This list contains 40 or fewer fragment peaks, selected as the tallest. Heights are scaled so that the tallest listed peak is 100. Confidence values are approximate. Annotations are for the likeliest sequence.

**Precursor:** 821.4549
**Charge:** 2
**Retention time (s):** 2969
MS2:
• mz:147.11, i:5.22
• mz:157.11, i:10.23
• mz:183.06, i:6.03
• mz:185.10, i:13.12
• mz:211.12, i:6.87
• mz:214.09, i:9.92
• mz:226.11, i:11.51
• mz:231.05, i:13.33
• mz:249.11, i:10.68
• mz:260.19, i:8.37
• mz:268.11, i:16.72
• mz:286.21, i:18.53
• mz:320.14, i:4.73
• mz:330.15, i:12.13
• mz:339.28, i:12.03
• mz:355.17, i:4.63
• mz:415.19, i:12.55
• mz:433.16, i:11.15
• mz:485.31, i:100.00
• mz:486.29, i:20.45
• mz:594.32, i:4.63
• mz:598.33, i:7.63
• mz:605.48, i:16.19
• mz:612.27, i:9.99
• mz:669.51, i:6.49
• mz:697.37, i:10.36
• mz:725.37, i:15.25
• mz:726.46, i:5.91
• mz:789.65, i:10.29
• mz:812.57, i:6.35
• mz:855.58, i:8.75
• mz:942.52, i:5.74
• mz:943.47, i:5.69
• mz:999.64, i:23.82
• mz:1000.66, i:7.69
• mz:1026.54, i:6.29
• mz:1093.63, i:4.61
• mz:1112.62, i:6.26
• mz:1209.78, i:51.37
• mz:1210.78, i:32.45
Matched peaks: {"147.11": "y1", "157.11": "a2", "185.10": "b2", "260.19": "y2", "268.11": "b3-H2O", "286.21": "b3", "415.19": "b4-H2O", "433.16": "b4", "485.31": "y4", "486.29": "y4 13C", "598.33": "y5", "605.48": "y11 2+", "669.51": "y6", "812.57": "p-H2O 2+", "855.58": "y7", "942.52": "y8", "999.64": "y9", "1000.66": "y9 13C", "1026.54": "b10-H2O", "1112.62": "y10", "1209.78": "y11", "1210.78": "y11 13C"}
ID: IATM[Oxidation]PLGSWAIPQIK
Chance of being right: 0.99
Formula: C76H124N18O20S | Calculated mass: 1640.8960 Da | Error: -0.5 ppm | Explained intensity: 71% | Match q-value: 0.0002 | Protein's organism: Ruminiclostridium cellulolyticum | Residues the ladder does not order: I1-A2, P12-Q13

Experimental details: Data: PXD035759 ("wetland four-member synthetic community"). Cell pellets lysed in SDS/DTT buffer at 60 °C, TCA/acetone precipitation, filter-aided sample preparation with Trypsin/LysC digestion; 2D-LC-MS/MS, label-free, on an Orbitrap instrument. Recorded for this sample: organism: Ruminiclostridium cellulolyticum + Desulfovibrio vulgaris + Methanospirillum hungatei + Methanosaeta concilii; strain: H10 + Hildenborough + JF-1 + GP6; material: cells (quad-culture cell pellet); medium: modified VM medium with 10 g/L cellulose. For digestion, trypsin was used. The instrument was LTQ Orbitrap Elite, and the fragmentation method was HCD. Fragments were measured at unit resolution, so match them within 0.5 m/z.